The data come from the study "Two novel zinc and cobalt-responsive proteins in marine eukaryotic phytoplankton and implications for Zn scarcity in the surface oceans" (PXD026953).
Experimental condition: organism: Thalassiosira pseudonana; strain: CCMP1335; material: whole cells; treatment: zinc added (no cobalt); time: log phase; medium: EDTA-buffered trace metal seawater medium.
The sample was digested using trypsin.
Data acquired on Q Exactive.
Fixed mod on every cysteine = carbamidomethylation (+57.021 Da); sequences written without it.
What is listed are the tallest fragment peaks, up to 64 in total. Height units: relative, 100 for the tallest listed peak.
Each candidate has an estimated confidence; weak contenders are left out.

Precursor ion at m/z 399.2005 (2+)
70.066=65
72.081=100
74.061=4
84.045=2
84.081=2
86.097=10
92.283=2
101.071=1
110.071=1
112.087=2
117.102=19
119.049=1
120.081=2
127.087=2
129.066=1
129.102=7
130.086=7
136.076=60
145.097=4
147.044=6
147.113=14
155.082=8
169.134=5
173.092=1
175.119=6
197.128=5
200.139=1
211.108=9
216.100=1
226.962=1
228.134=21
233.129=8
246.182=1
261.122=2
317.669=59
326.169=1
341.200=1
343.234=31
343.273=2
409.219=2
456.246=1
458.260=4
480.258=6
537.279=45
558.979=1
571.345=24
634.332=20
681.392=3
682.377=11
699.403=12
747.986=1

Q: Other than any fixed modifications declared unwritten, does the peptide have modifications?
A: No.

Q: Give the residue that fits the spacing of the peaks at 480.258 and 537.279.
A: The spacing comes out at 57.021. That corresponds to glycine (G), residue mass 57.021.

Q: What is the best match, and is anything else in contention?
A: YPGASFR (high)

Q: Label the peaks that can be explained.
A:
175.119 → y1
409.219 → y3
480.258 → y4
537.279 → y5
634.332 → y6
317.669 → y6²⁺
261.122 → b2
233.129 → a2
101.071 → int GA-CO
127.087 → int PG-CO
129.066 → int GA
155.082 → int PG
216.100 → int GAS
70.066 → imm(P)
112.087 → imm(R-NH3)
120.081 → imm(F)
136.076 → imm(Y)